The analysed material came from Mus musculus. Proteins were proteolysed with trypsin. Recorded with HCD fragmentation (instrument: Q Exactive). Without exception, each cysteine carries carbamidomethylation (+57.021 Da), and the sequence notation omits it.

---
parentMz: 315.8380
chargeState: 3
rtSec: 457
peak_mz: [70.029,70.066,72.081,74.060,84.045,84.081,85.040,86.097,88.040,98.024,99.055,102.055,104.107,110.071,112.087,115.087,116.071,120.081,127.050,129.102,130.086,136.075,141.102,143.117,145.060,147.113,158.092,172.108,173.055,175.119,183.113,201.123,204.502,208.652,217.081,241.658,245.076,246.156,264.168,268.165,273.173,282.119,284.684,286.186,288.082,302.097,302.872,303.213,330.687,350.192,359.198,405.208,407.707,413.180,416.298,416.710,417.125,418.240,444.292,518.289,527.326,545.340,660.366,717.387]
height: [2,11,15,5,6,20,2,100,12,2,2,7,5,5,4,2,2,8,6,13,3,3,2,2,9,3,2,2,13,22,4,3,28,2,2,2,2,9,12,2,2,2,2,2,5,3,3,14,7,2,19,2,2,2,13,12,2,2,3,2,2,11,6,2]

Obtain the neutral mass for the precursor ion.
The m/z less the proton mass (1.00728), all multiplied by 3, is 944.492 Da.

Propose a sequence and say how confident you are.
1. LDGN(deam)EIKR (0.99)

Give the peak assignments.
86.10 -> L/I immonium, 175.12 -> y1, 84.08 -> K-NH3 immonium, 359.20 -> y6++, 303.21 -> y2, 173.06 -> int(DG), 416.30 -> y3, 416.71 -> y7++, 88.04 -> D immonium, 264.17 -> y4-H2O++, 545.34 -> y4, 145.06 -> int(DG-CO), 330.69 -> y5++, 102.06 -> E immonium, 660.37 -> y5, 84.05 -> E-H2O immonium, 288.08 -> int(DGN(deam)), 112.09 -> R-NH3 immonium, 201.12 -> a2, 302.10 -> int(GN(deam)E), 208.65 -> y3++, 217.08 -> int(N(deam)E-CO), 245.08 -> int(N(deam)E), 527.33 -> y4-H2O, 407.71 -> y7-H2O++, 158.09 -> y1-NH3, 273.17 -> y4++, 717.39 -> y6, 350.19 -> y6-H2O++, 417.13 -> int(DGN(deam)E), 286.19 -> y2-NH3

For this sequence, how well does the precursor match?
m/z calculated: 315.8382. Resulting error: -0.6 ppm.

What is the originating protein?
Fibromodulin (Fmod, P50608), residues 350 to 357.

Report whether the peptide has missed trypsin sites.
1, after K7.

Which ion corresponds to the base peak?
The peak at m/z 86.097 is L/I immonium: the immonium ion of leucine or isoleucine.